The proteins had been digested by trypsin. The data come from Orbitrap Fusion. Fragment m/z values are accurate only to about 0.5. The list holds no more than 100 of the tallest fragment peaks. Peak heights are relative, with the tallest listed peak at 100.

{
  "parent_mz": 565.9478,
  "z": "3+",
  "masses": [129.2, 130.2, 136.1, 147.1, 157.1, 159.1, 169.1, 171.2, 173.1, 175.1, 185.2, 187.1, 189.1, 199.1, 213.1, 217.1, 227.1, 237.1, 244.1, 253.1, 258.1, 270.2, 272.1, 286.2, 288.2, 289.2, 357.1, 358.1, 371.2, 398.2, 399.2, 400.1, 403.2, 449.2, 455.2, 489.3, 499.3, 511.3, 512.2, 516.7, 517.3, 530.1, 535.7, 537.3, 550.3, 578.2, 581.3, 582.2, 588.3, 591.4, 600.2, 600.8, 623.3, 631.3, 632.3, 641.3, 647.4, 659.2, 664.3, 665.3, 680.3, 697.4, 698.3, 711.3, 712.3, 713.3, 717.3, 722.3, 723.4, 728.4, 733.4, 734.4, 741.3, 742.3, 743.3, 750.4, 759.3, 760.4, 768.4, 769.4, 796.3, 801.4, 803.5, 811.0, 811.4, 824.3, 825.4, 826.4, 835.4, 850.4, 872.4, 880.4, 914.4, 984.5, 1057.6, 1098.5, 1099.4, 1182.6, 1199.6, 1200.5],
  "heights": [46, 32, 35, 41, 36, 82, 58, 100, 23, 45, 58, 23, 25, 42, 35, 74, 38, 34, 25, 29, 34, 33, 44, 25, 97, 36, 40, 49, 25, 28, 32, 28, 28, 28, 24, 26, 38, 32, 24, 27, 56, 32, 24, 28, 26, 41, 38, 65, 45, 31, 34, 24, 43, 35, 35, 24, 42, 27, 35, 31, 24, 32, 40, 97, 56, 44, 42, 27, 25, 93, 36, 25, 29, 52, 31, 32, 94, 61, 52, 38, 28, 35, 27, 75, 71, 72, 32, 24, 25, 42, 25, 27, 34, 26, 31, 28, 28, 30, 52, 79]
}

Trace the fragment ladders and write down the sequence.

The precursor sits at m/z 565.9478 with charge 3+, so the neutral mass is 1694.822 Da.

From the C-terminus, the y series, with water plus one proton (19.018) as its origin:
y1 175.1: +156.1 = R
y2 288.2: +113.1 = L/I
y3 403.2: +115.0 = D
y4 517.3: +114.1 = N
y5 631.3: +114.0 = N
y6 759.3: +128.0 = K/Q
y7 872.4: +113.1 = L/I
From the last y ion to the whole peptide (MH+): 823.4 = a gap that this step does not resolve

b fragments, read from the N-terminus, starting with one proton (1.007):
b2 253.1: +252.1 = maybe D + H; order not shown
b 582.2: +329.1 = a gap that this step does not resolve
b 711.3: +129.1 = E
b 824.3: +113.0 = L/I

So far the sequence reads {252.1}{329.1}ELL(K/Q)NNDLR, with masses in place of the unread parts. L is written for L/I.

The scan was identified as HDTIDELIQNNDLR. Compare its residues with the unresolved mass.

252.1 = HD (calculated 252.086)
329.1 = TID (calculated 329.159)
The peptide's calculated mass is 1694.822 Da.

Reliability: 99%
Explained peaks: {"y1+": 175.1, "b2+": 253.1, "y2-H2O+": 270.2, "y2+": 288.2, "y3+": 403.2, "b4-H2O+": 449.2, "y4+": 517.3, "b5+": 582.2, "y5+": 631.3, "b11++": 647.4, "b6+": 711.3, "b6+ M+1": 712.3, "y12++": 722.3, "y6-H2O+": 741.3, "y6+": 759.3, "b7+": 824.3, "b7+ M+1": 825.4, "y7+": 872.4}